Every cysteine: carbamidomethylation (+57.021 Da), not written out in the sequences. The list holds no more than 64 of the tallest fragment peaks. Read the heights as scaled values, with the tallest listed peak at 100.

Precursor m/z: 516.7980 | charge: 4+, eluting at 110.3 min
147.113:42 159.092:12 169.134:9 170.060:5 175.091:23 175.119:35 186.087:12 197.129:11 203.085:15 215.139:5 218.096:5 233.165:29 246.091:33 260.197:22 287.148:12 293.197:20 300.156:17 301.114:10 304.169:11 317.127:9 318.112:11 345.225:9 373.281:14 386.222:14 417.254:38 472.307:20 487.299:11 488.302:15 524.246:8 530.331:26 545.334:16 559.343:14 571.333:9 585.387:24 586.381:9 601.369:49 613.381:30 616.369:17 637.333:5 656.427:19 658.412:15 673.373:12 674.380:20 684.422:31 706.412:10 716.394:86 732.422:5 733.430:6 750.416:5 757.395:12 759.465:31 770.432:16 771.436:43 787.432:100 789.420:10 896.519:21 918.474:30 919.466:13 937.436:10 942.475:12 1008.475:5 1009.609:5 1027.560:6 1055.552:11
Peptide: LFRPVAADGQLHTLGDLLK (high, 99%)
Elemental formula: C94H154N26O26 | Monoisotopic mass: 2063.1528 Da | Matched intensity: 31% | Protein match: Autophagy protein 5 (ATG5, Q9H1Y0) | Location: 202-220 | Measured neutral mass: 2063.163 Da | Stretches of unproven order: L1-R3, P4-V5, A7-Q10
Fragment ions:
- 147.113: y1
- 233.165: a2
- 260.197: y2
- 301.114: internal DGQ
- 373.281: y3
- 417.254: b3
- 488.302: y4
- 545.334: y5
- 585.387: a5
- 613.381: b5
- 656.427: a6
- 658.412: y6
- 684.422: b6
- 759.465: y7
- 896.519: y8
- 1009.609: y9
- 1055.552: b10

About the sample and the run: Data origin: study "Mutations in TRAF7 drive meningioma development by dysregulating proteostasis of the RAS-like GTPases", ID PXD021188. This sample is of Homo sapiens origin. Experimental condition: material: primary meningeal cells; extract: tryptic digest, total proteome. Proteins were subjected to digestion with trypsin. Mass spectrometer: Q Exactive HF.